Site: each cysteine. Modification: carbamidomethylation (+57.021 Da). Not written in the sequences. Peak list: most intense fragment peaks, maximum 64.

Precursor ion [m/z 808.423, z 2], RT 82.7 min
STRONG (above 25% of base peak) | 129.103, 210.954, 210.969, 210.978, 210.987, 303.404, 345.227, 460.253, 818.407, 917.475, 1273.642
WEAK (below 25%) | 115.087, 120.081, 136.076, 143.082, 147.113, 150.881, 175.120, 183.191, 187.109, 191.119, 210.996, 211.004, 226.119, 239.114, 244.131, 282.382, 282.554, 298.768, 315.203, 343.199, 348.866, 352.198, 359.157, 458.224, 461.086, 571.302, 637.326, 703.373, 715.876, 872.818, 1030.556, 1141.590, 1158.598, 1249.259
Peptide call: VSGVDQIVDKDN(+0.98)GIR
Estimated probability: 99%
Competing matches: nothing close
Mods: deamidation on N12
Formula: C67H114N20O26
Calculated mass: 1614.8213 Da
Source protein: acetyl-CoA C-acyltransferase (Mtpbeta, O77466)
Neutral mass: 1614.831 Da
Annotation: y1 = 175.120; y3 = 345.227; y4 = 460.253; y6 = 703.373; y7 = 818.407; y8 = 917.475; y9 = 1030.556; y11 = 1273.642; y11++ = 637.326; b2 = 187.109; b3 = 244.131; b4 = 343.199; b5 = 458.224; y10-NH3 = 1141.590; y10-NH3++ = 571.302; b3-H2O = 226.119; a4 = 315.203; int DKD = 359.157

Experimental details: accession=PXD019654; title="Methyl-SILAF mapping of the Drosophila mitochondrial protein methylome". Derived from Drosophila melanogaster. Digested with trypsin. Fragmentation technique: HCD.